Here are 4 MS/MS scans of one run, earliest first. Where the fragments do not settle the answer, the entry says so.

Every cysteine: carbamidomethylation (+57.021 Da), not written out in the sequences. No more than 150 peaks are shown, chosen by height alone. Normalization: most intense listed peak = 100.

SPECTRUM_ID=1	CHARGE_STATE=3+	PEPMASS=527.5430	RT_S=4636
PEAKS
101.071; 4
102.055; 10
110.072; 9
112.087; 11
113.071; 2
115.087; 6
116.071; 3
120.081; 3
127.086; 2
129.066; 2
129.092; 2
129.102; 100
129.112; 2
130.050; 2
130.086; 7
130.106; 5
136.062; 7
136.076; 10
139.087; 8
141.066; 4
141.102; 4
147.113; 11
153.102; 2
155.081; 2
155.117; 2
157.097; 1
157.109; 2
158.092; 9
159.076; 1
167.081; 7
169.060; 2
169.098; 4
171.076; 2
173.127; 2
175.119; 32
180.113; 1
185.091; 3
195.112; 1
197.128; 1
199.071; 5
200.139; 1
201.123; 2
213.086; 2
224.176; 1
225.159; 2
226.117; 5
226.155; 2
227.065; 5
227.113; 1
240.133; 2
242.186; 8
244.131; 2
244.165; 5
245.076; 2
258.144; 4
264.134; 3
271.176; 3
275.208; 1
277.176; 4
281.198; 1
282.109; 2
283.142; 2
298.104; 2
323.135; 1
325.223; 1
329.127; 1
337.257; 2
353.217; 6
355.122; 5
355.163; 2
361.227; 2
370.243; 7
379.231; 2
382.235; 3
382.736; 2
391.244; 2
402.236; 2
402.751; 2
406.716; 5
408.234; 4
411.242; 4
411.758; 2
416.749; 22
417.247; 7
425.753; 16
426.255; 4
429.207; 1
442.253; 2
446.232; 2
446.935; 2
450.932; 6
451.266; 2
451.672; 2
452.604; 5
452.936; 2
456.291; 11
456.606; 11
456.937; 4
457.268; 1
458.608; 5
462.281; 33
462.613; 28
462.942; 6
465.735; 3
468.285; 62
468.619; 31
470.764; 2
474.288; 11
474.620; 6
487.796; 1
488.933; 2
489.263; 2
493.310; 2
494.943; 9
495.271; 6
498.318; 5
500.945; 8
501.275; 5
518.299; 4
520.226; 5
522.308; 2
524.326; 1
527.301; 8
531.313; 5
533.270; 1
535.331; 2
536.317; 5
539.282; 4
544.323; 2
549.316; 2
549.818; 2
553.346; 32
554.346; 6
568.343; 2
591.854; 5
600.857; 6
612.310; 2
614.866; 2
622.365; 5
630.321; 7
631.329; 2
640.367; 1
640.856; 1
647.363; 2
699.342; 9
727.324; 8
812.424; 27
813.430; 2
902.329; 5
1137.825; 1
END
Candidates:
1) KAAVLS[Phospho]DS[Phospho]EDEEK | 90%
Calculated monoisotopic mass: 1579.6056 Da
Neutral mass: 1579.607 Da
Order not fixed by the main ion series: K1-A2, L5-E9, D10-E12
Ion assignments: y1+ = 147.113, y4+ = 520.226, b2+ = 200.139, b3+ = 271.176, b4+ = 370.243, y1-H2O+ = 129.102, y1-NH3+ = 130.086, y2-H2O+ = 258.144, b3-H2O++ = 127.086, b4-NH3+ = 353.217, E immonium = 102.055

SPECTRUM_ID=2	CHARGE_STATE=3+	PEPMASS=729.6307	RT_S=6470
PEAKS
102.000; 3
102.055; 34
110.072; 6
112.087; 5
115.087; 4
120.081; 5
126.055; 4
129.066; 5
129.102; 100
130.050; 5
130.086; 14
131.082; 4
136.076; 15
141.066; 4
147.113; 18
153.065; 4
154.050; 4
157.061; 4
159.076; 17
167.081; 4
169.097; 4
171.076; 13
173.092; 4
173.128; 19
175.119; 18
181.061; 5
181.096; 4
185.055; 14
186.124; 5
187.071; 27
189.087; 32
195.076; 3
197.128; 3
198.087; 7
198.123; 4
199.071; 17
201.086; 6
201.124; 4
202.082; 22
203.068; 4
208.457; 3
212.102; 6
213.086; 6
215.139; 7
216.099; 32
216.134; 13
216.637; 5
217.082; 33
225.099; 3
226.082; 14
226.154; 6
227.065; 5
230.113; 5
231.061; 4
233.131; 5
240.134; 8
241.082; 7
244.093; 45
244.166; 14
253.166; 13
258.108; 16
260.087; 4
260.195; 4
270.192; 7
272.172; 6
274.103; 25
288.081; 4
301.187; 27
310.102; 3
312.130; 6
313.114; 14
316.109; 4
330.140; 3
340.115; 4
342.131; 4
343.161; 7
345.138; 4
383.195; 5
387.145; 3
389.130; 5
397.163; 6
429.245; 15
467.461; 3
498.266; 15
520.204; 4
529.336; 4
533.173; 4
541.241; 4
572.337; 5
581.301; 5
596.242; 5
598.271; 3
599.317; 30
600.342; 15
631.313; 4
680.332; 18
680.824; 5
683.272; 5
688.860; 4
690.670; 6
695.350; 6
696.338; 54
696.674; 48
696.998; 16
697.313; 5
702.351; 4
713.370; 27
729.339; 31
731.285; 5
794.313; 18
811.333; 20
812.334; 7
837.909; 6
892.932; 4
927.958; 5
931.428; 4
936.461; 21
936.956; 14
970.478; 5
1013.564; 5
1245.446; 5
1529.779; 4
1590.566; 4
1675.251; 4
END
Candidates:
1) SEGEGEAASADDGSLNTS[Phospho]GAGPK | 99%
Calculated monoisotopic mass: 2185.8648 Da
Neutral mass: 2185.870 Da
Order not fixed by the main ion series: S1-E2, E4-A8, S9-L15, N16-T17, G19-A20
Ion assignments: y1+ = 147.113, y2+ = 244.166, y3+ = 301.187, y5+ = 429.245, y6+ = 596.242, y8+ = 811.333, b2+ = 217.082, b3+ = 274.103, b8+ = 731.285, y1-H2O+ = 129.102, y1-NH3+ = 130.086, y2-H2O+ = 226.154, y6-H3PO4+ = 498.266, y7-H3PO4+ = 599.317, y8-NH3+ = 794.313, y8-H2O++ = 397.163, b2-H2O+ = 199.071, b14-H2O+ = 1245.446, a2+ = 189.087, int(AAS-H2O) = 212.102, int(GEG-H2O) = 226.082, int(AAS) = 230.113, int(GEG) = 244.093, int(GEA) = 258.108, int(DGS) = 260.087, int(DDG) = 288.081, int(ASAD) = 345.138, int(SADD) = 389.130, E immonium = 102.055, y8+ 13C = 812.334

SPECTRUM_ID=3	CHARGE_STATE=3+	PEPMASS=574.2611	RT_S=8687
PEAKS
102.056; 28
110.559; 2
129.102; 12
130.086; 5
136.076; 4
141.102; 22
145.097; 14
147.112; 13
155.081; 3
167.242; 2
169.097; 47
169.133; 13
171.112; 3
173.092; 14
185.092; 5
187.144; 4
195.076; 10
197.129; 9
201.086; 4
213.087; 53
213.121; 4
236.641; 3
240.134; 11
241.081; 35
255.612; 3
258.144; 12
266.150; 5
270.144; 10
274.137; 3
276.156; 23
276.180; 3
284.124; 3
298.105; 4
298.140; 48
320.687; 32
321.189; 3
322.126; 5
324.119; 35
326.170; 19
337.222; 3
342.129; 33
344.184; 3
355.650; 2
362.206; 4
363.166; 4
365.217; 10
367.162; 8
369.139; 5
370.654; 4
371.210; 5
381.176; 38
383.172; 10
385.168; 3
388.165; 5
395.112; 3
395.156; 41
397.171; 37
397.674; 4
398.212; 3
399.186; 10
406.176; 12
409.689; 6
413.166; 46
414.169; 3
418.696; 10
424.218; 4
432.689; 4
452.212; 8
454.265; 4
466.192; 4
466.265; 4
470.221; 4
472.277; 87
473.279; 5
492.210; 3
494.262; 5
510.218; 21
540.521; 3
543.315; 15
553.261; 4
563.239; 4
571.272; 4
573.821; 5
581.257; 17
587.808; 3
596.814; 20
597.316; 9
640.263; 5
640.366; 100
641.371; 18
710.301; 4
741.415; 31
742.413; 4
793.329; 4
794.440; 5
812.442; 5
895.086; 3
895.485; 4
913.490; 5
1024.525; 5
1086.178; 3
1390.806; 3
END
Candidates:
1) [Acetyl]-S[Phospho]ETAPAETATPAPVEK | 60%
2) [Acetyl]-SET[Phospho]APAETATPAPVEK | 40%
The peaks do not settle the modification site.
Neutral mass: 1719.761 Da
Ion assignments for the first candidate: y1+ = 147.112, y2+ = 276.156, y4+ = 472.277, y4++ = 236.641, y5+ = 543.315, y6+ = 640.366, y6++ = 320.687, y7+ = 741.415, y7++ = 371.210, y8+ = 812.442, y9+ = 913.490, y1-H2O+ = 129.102, y1-NH3+ = 130.086, y2-H2O+ = 258.144, y4-H2O+ = 454.265, y7-H2O++ = 362.206, y8-H2O+ = 794.440, y8-NH3++ = 398.212, y9-H2O+ = 895.485, y10-H2O+ = 1024.525, y12-H2O++ = 596.814, b2-H3PO4+ = 241.081, b3-H3PO4+ = 342.129, b4-H3PO4+ = 413.166, b5-H3PO4+ = 510.218, b6-H3PO4+ = 581.257, b7-H3PO4+ = 710.301, int(AP-CO) = 141.102, int(TA-CO) = 145.097, int(TA-H2O) = 155.081, int(AP) = 169.097, int(PV-CO) = 169.133, int(TA) = 173.092, int(PV) = 197.129, int(AE) = 201.086, int(APA) = 240.134, int(PAP) = 266.150, int(TAP) = 270.144, int(TAT) = 274.137, int(PAE) = 298.140, int(PVE) = 326.170, int(PAPV) = 365.217, int(ETAP) = 399.186, int(PAETA) = 470.221, int(PAPVE) = 494.262, int(PAETAT) = 571.272, E immonium = 102.056, y6++ 13C = 321.189, b4-H3PO4+ 13C = 414.169, y4+ 13C = 473.279, y12-H2O++ 13C = 597.316, y6+ 13C = 641.371, y7+ 13C = 742.413

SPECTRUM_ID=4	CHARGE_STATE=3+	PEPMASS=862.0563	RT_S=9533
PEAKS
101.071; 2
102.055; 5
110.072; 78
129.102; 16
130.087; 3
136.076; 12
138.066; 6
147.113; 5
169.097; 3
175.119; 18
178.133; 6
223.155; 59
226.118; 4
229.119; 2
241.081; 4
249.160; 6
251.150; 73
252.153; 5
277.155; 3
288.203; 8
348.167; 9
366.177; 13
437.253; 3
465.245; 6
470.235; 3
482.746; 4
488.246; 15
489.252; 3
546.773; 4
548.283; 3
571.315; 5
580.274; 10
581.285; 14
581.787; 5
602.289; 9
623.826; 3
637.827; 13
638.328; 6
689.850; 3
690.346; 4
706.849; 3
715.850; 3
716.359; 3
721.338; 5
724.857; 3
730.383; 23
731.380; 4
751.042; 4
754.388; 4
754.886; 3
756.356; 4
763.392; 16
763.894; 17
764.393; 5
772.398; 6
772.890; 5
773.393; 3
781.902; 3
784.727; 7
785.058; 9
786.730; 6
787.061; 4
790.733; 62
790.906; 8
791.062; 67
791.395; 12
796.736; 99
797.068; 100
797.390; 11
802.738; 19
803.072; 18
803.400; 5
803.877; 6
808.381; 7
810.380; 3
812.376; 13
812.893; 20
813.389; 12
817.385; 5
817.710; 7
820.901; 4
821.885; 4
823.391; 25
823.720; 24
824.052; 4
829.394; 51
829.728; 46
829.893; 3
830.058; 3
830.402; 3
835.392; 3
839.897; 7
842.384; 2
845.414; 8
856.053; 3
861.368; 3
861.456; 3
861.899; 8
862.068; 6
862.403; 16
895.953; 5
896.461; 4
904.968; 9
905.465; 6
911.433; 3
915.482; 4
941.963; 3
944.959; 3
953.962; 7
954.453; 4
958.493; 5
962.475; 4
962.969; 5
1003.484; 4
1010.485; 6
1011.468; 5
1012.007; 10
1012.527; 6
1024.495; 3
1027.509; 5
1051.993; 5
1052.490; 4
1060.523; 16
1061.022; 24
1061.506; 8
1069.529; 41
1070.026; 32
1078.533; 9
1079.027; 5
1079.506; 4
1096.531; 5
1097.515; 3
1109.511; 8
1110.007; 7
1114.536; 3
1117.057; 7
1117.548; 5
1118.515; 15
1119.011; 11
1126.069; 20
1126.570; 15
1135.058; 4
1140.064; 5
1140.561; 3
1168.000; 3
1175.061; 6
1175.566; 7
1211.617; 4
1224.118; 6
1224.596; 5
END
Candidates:
1) HLDVDLDRQS[Phospho]LSS[Phospho]IDKNPSER | 65%
2) HLDVDLDRQS[Phospho]LS[Phospho]SIDKNPSER | 35%
The peaks do not settle the modification site.
Neutral mass: 2583.147 Da
Ion assignments for the first candidate: y1+ = 175.119, y4+ = 488.246, y5+ = 602.289, y6+ = 730.383, y7+ = 845.414, y8+ = 958.493, b2+ = 251.150, b3+ = 366.177, b4+ = 465.245, b5+ = 580.274, b7+ = 808.381, b8++ = 482.746, b9++ = 546.773, y4-H2O+ = 470.235, y9-H3PO4+ = 1027.509, y14-H3PO4++ = 839.897, y16-H3PO4++ = 953.962, y17-H3PO4++ = 1011.468, y19-H3PO4++ = 1118.515, y20-H3PO4++ = 1175.061, b3-H2O+ = 348.167, b10-H3PO4++ = 581.285, b11-H3PO4++ = 637.827, a2+ = 223.155, a4+ = 437.253, precursor-H3PO4+++ = 829.394, precursor-H2O+++ = 856.053, int(LD) = 229.119, Q immonium = 101.071, E immonium = 102.055, H immonium = 110.072, b2+ 13C = 252.153, y4+ 13C = 489.252, b10-H3PO4++ 13C = 581.787, b11-H3PO4++ 13C = 638.328, precursor-H3PO4+++ 13C = 829.728, precursor-H3PO4+++ 13C2 = 830.058, y19-H3PO4++ 13C = 1119.011, y20-H3PO4++ 13C = 1175.566

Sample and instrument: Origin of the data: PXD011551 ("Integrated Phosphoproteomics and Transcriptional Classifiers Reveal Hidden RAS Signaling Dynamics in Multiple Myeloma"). This sample is of Homo sapiens origin. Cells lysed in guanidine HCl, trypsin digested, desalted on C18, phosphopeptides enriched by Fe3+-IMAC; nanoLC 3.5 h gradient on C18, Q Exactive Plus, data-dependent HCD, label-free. The enzyme used for digestion was trypsin. Instrument: Q Exactive Plus, HCD.